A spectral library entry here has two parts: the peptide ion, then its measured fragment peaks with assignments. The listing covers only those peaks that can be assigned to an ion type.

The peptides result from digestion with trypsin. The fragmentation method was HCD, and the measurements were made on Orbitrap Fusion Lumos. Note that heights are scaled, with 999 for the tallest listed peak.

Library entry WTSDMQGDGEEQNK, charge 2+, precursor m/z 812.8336
129.103 [453] [y1-H2O] 130.087 [127] [y1-NH3] 147.113 [486] [y1] 159.092 [999] [immonium W] 260.140 [217] [a2]
261.156 [313] [y2] 288.135 [199] [b2] 371.205 [160] [y3-H2O] 372.188 [253] [y3-NH3] 389.215 [155] [y3]
490.194 [119] [b4] 500.249 [145] [y4-H2O] 518.258 [284] [y4] 704.323 [592] [y6] 819.350 [202] [y7]
859.346 [130] [y8-NH3] 876.371 [805] [y8] 986.416 [116] [y9-H2O] 987.405 [423] [y9-NH3] 1004.428 [147] [y9]
1135.469 [209] [y10] 1250.497 [141] [y11] 1337.532 [382] [y12] 1438.575 [199] [y13]
Assignment confidence: 0.99

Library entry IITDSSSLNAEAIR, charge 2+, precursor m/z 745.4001
175.120 [168] [y1] 199.181 [602] [a2] 227.176 [230] [b2] 286.104 [50] [int. TDS-H2O] 288.203 [26] [y2]
304.115 [53] [int. TDS] 315.131 [34] [int. NAE] 359.241 [93] [y3] 488.285 [39] [y4] 559.322 [79] [y5]
673.365 [202] [y6] 786.450 [132] [y7] 873.481 [254] [y8] 960.511 [249] [y9] 1047.547 [434] [y10]
1162.573 [349] [y11] 1245.608 [81] [y12-H2O] 1246.604 [81] [y12-NH3] 1263.620 [999] [y12]
Assignment confidence: 0.99

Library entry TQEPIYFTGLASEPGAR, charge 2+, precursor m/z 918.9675
120.081 [136] [immonium F] 212.104 [180] [b2-H2O] 230.114 [493] [b2] 359.157 [275] [b3] 374.211 [249] [int. PIY]
383.205 [261] [y4-NH3] 400.231 [999] [y4] 687.342 [506] [y7] 857.450 [537] [y9] 958.499 [887] [y10]
1105.564 [698] [y11] 1268.630 [710] [y12] 1478.764 [772] [y14]
Assignment confidence: 0.99